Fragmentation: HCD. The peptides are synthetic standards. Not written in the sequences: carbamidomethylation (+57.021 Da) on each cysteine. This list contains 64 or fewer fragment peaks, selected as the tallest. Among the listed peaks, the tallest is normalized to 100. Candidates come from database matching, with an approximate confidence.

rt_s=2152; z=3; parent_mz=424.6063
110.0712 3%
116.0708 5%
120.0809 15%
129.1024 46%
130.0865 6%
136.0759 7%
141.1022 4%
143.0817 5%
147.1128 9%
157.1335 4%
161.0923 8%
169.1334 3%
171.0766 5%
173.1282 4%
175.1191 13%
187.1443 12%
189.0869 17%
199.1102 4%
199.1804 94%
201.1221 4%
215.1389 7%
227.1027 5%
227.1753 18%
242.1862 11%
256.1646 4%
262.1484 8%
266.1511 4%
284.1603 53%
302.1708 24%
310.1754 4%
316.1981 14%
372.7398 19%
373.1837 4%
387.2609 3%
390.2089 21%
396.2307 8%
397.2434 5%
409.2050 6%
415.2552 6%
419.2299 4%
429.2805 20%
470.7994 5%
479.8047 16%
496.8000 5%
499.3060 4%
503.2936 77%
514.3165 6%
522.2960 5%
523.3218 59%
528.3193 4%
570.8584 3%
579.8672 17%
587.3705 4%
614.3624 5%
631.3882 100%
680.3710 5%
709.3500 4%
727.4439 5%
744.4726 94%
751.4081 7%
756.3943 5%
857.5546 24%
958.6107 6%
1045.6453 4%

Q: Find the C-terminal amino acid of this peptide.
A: That is arginine (R).

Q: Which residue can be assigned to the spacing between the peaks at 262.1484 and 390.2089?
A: Gap: 128.0605 | Match: glutamine (Q) | Residue mass: 128.0586

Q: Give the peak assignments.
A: 175.1191 y1; 262.1484 y2; 390.2089 y3; 503.2936 y4; 631.3882 y5; 316.1981 y5++; 744.4726 y6; 372.7398 y6++; 857.5546 y7; 429.2805 y7++; 958.6107 y8; 479.8047 y8++; 1045.6453 y9; 523.3218 y9++; 579.8672 y10++; 227.1753 b2; 415.2552 b4; 373.1837 y3-NH3; 614.3624 y5-NH3; 727.4439 y6-NH3; 470.7994 y8-H2O++; 514.3165 y9-H2O++; 570.8584 y10-H2O++; 397.2434 b4-H2O; 199.1804 a2; 387.2609 a4; 161.0923 ST-CO internal; 171.0766 ST-H2O internal; 173.1282 IS-CO internal; 187.1443 TI-CO internal; 189.0869 ST internal; 201.1221 IS internal; 215.1389 TI internal; 242.1862 LK internal; 284.1603 IST-H2O internal; 302.1708 IST internal

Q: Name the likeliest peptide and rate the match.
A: IISTILKIQSR
Probability: 99%